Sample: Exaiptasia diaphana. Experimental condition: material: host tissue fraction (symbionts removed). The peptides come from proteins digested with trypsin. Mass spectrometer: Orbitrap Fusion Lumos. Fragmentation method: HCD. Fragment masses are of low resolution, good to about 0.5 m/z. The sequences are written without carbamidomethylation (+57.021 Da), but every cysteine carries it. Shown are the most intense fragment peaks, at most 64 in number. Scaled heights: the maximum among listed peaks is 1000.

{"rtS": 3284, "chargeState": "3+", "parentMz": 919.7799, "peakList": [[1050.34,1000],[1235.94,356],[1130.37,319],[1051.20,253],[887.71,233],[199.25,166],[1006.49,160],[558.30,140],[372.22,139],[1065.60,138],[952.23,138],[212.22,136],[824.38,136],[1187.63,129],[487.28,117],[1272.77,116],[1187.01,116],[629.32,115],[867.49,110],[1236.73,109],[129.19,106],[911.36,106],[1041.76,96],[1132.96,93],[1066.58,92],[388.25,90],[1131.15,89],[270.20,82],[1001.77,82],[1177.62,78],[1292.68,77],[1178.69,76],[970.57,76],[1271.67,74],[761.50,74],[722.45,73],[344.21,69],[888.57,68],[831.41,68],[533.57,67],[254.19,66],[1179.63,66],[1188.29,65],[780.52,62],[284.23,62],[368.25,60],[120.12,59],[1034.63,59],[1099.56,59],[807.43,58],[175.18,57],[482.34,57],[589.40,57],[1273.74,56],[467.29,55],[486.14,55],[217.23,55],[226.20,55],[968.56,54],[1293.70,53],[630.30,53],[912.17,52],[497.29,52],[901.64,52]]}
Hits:
1) DTAPNCPVELRPDLNPTSGIQSYGR - 99%
Chemical formula: C116H185N35O41S
Monoisotopic mass: 2756.3188 Da
Share of listed intensity explained: 44%
Bonds covered: 14 of 24
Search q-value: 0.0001
From protein: Uncharacterized protein (A0A913WQ40)
Measured neutral mass: 2756.318 Da
Stretches of unproven order: D1-T2, L10-D13, L14-N15, G19-G24
Ion assignments:
175.18  y1
217.23  b2
270.20  b3-H2O
780.52  y7
824.38  y22^3
867.49  y8
887.71  y16^2
952.23  y17^2
968.56  y9
1001.77  y18^2
1050.34  y19^2
1065.60  y10
1066.58  y10 iso1
1130.37  y20^2
1187.01  y21^2
1235.94  y22^2
1292.68  y12
1293.70  y12 iso1